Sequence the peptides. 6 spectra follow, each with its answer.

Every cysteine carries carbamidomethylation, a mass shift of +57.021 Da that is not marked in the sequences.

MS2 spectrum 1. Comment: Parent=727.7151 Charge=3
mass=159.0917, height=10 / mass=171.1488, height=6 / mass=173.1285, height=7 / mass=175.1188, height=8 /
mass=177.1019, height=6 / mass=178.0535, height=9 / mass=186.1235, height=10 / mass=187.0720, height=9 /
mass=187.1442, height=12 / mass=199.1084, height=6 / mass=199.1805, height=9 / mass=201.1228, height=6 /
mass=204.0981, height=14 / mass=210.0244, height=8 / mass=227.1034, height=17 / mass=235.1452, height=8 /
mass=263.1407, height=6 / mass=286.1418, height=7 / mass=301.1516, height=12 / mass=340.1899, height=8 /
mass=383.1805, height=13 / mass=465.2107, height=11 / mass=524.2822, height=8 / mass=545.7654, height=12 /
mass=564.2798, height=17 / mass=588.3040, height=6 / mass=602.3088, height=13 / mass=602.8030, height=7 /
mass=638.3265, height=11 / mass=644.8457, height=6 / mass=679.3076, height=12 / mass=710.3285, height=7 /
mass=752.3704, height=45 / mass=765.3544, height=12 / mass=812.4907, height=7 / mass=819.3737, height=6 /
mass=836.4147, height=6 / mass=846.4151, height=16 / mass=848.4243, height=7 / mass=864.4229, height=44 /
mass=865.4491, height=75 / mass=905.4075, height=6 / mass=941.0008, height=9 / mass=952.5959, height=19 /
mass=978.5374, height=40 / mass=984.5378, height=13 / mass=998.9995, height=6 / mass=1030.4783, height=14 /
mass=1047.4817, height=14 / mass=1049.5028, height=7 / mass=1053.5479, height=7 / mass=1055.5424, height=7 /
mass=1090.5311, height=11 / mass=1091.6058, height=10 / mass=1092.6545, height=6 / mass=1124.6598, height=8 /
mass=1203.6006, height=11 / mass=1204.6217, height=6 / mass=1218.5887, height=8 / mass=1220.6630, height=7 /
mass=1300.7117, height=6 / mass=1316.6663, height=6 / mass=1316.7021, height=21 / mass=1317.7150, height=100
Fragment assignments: y1 = 175.1188, y4 = 524.2822, y5 = 638.3265, y6 = 752.3704, y7 = 865.4491, y8 = 978.5374, y10 = 1220.6630, y11 = 1317.7150, y16²⁺ = 941.0008, b2 = 186.1235, b3 = 301.1516, b7 = 765.3544, b7²⁺ = 383.1805, b8 = 864.4229, b10 = 1090.5311, b10²⁺ = 545.7654, b11 = 1203.6006, b11²⁺ = 602.3088, b12 = 1316.7021, y7-NH3 = 848.4243, y18-H2O²⁺ = 1053.5479, b8-H2O = 846.4151, PT internal = 199.1084, PE internal = 227.1034, PEI internal = 340.1899, PTEH internal = 465.2107, PTEHV internal = 564.2798
Ranked matches:
1. GKDPTEHVPEIILNNFTTR	very strong
Chemical formula: C96H153N27O31; Mass error: +0.4 ppm

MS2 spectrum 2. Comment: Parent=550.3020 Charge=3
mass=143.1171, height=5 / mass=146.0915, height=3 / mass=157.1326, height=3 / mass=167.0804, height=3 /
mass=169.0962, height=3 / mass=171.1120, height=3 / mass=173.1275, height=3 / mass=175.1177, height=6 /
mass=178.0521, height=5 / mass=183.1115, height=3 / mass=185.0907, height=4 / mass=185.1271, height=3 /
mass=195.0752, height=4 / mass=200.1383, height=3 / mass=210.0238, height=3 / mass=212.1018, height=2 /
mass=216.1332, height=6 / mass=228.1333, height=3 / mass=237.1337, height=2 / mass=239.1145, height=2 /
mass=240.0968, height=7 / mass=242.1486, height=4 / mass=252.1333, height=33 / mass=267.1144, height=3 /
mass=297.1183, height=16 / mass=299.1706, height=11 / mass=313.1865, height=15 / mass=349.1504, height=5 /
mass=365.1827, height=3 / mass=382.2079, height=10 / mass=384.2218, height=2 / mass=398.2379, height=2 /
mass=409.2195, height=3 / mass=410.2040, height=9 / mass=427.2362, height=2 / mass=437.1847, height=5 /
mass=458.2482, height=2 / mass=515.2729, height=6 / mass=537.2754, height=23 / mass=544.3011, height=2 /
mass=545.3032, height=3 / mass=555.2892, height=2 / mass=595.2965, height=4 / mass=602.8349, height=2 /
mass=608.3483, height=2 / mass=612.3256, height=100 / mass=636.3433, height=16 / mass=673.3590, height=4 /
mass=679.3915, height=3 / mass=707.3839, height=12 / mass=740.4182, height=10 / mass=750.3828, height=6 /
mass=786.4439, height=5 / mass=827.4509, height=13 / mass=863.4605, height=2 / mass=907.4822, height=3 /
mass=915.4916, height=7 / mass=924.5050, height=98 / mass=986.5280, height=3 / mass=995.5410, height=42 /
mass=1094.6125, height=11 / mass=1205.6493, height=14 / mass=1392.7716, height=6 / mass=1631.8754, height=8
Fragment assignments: y1 = 175.1177, y3 = 458.2482, y4 = 515.2729, y5 = 612.3256, y6 = 740.4182, y7 = 827.4509, y8 = 924.5050, y9 = 995.5410, y10 = 1094.6125, y13 = 1392.7716, b5 = 555.2892, y5-NH3 = 595.2965, y8-NH3 = 907.4822, y11-NH3 = 1205.6493, y11-H2O²⁺ = 602.8349, b2-H2O = 239.1145, b2-NH3 = 240.0968, b3-NH3 = 297.1183, b4-H2O = 409.2195, b4-NH3 = 410.2040, b5-H2O = 537.2754, b6-H2O = 636.3433, b7-H2O = 707.3839, prec-H2O³⁺ = 544.3011, GL-CO internal = 143.1171, PS-H2O internal = 167.0804, AP internal = 169.0962, GL internal = 171.1120, PS internal = 185.0907, QV-CO internal = 200.1383, SK internal = 216.1332, QV internal = 228.1333, LQ internal = 242.1486, PGP internal = 252.1333, QGL internal = 299.1706, PSK internal = 313.1865, APSK internal = 384.2218, GLQV internal = 398.2379
Ranked matches:
1. QQGLQVAPSKPGPWR	very strong
Chemical formula: C74H117N23O20; Mass error: -0.2 ppm

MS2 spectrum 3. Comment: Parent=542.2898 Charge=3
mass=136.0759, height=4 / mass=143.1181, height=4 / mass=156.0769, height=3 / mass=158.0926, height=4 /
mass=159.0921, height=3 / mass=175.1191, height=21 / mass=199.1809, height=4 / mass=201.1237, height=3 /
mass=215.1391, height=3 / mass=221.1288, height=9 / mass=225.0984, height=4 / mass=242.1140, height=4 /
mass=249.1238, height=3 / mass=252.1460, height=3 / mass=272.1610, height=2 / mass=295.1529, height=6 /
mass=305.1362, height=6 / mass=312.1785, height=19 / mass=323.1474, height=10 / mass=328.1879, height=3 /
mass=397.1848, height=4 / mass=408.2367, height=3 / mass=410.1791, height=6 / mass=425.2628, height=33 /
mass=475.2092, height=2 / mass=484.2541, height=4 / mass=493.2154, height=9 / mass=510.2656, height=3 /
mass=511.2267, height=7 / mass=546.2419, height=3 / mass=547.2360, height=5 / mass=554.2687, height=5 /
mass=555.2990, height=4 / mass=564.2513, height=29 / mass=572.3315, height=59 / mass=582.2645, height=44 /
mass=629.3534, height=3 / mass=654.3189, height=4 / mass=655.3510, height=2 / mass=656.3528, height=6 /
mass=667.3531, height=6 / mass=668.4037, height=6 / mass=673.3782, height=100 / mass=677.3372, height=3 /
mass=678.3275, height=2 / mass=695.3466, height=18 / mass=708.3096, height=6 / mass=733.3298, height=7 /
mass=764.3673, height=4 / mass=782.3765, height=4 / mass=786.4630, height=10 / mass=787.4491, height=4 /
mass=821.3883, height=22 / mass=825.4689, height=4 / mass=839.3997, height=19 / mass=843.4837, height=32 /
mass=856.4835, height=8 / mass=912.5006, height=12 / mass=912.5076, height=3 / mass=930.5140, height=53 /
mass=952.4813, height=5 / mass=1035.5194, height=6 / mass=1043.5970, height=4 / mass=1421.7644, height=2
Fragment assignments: y1 = 175.1191, y2 = 312.1785, y3 = 425.2628, y4 = 572.3315, y5 = 673.3782, y6 = 786.4630, y7 = 843.4837, y8 = 930.5140, y9 = 1043.5970, b3 = 323.1474, b4 = 410.1791, b5 = 511.2267, b6 = 582.2645, b7 = 695.3466, b8 = 782.3765, b9 = 839.3997, b10 = 952.4813, y3-NH3 = 408.2367, y4-NH3 = 555.2990, y5-NH3 = 656.3528, y5-H2O²⁺ = 328.1879, y7-H2O = 825.4689, y8-H2O = 912.5076, y13-H2O = 1421.7644, b3-H2O = 305.1362, b5-H2O = 493.2154, b6-H2O = 564.2513, b7-H2O = 677.3372, b7-NH3 = 678.3275, b8-H2O = 764.3673, b9-H2O = 821.3883, b11-H2O = 1035.5194, a2 = 158.0926, a3 = 295.1529, a6 = 554.2687, a7 = 667.3531, IS internal = 201.1237, LT internal = 215.1391, TF-CO internal = 221.1288, HS internal = 225.0984, TF internal = 249.1238, AIS internal = 272.1610, AHST internal = 397.1848
Ranked matches:
1. NAHSTAISGLTFLHR	very strong
Chemical formula: C71H113N23O21; Mass error: -0.3 ppm

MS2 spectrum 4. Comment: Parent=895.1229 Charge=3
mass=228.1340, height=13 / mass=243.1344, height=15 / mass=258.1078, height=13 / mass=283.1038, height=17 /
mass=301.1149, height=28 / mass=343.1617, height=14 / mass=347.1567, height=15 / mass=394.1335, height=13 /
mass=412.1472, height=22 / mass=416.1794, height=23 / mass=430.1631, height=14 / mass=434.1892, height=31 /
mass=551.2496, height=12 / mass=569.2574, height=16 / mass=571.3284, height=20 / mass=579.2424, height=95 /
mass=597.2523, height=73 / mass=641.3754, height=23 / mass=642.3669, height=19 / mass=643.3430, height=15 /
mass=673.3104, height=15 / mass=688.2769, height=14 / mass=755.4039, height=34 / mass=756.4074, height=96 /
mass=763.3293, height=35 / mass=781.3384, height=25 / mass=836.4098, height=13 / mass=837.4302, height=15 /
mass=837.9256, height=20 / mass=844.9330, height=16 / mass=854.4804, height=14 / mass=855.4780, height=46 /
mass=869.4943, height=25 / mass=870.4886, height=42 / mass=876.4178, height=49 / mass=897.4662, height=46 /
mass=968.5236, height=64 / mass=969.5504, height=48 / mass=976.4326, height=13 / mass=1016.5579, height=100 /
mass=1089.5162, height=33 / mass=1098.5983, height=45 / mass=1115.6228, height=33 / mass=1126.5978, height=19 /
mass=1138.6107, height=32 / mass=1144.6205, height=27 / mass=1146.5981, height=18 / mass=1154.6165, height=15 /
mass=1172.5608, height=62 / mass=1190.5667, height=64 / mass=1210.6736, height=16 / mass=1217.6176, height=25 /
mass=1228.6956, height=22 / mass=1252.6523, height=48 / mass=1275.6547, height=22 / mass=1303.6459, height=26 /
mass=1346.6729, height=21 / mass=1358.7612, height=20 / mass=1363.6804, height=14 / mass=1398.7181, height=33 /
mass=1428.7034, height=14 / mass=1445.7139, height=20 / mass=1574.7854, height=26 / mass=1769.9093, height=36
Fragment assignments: y8 = 897.4662, y11 = 1138.6107, y12 = 1252.6523, y16²⁺ = 854.4804, b8 = 976.4326, b9 = 1089.5162, b10 = 1190.5667, b11 = 1303.6459, y13-NH3 = 1363.6804, b10-H2O = 1172.5608, a11 = 1275.6547
Ranked matches:
1. ATNRPECFLTIQNGLASNFTSLTK	strong
Chemical formula: C116H187N33O38S; Mass error: +1.2 ppm

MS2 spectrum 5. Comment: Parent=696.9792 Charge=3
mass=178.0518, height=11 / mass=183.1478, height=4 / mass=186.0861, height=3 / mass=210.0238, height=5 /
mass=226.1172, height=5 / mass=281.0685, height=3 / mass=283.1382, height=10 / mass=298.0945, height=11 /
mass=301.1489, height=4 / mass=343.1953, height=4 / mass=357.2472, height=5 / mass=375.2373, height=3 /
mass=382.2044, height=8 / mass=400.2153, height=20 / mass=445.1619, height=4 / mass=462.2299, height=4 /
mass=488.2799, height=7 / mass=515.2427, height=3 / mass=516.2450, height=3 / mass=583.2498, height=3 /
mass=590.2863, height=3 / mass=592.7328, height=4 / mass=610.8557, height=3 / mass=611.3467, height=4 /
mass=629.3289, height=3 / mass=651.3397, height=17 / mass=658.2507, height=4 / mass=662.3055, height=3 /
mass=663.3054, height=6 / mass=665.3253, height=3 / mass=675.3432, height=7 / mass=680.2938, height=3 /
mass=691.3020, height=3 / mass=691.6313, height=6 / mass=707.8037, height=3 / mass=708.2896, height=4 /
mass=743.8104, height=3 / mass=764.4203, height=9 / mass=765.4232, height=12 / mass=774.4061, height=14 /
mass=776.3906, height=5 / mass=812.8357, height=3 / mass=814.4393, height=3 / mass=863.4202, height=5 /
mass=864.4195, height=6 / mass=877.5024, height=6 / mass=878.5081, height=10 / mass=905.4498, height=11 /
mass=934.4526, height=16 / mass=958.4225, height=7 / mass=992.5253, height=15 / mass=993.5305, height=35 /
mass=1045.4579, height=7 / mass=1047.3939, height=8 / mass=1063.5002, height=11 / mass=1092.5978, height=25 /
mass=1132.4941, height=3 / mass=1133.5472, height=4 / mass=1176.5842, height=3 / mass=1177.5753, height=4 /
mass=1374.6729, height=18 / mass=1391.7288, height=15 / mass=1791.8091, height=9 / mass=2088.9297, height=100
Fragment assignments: y3 = 357.2472, y6 = 675.3432, y7 = 774.4061, y8 = 905.4498, y15 = 1791.8091, b2 = 298.0945, b3 = 445.1619, b8 = 1047.3939, b9²⁺ = 592.7328, b10²⁺ = 658.2507, prec-NH3³⁺ = 691.3020, prec-NH3³⁺ 13C = 691.6313
Ranked matches:
1. CHFCQSINHMVASCPLK	strong
Chemical formula: C87H137N27O25S4; Mass error: -0.2 ppm

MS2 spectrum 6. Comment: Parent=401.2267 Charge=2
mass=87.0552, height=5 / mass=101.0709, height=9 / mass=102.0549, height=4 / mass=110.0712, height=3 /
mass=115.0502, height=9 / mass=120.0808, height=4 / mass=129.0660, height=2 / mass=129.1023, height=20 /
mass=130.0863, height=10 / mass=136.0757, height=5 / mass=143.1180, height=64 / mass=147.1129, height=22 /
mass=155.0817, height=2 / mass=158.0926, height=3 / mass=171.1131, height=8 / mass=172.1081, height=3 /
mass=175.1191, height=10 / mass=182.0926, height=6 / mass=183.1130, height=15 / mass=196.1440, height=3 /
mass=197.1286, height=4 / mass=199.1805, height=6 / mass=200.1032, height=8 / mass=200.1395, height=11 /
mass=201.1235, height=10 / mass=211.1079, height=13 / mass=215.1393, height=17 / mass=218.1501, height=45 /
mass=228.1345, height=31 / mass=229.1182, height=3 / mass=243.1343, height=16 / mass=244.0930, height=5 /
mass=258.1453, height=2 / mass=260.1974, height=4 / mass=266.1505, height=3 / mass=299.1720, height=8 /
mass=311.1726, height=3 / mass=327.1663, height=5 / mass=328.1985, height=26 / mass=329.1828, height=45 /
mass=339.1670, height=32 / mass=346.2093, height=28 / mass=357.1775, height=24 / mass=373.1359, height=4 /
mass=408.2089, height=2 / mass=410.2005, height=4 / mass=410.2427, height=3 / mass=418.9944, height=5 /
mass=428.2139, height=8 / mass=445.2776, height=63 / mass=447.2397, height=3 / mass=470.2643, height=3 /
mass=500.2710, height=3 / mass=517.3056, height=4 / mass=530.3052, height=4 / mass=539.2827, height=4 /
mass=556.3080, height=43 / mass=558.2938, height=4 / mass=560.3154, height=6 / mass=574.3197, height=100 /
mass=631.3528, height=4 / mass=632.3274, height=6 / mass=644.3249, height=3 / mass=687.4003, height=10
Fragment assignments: y1 = 147.1129, y2 = 218.1501, y3 = 346.2093, y4 = 445.2776, y5 = 574.3197, y6 = 687.4003, b2 = 115.0502, b3 = 228.1345, b4 = 357.1775, y1-H2O = 129.1023, y1-NH3 = 130.0863, y2-NH3 = 201.1235, y3-H2O = 328.1985, y3-NH3 = 329.1828, y5-H2O = 556.3080, b4-H2O = 339.1670, a2 = 87.0552, a3 = 200.1395, GL-CO internal = 143.1180, GL internal = 171.1131, QA-CO internal = 172.1081, QA internal = 200.1032, EV-H2O internal = 211.1079, LE-CO internal = 215.1393, EV internal = 229.1182, LE internal = 243.1343, VQA internal = 299.1720, EVQA internal = 428.2139, LEVQ internal = 470.2643, imm Q = 101.0709, imm E = 102.0549
Ranked matches:
1. GGLEVQAK	very strong
Chemical formula: C34H60N10O12; Mass error: -0.5 ppm

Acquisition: The sample was prepared from Mus musculus. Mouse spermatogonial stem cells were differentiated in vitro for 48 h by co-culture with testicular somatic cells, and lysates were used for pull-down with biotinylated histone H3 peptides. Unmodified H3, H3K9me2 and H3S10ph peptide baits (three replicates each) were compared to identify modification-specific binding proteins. Protease for the digest: trypsin. These spectra were measured on Orbitrap Fusion Lumos. Note that fragments of known charge are reported as if singly charged.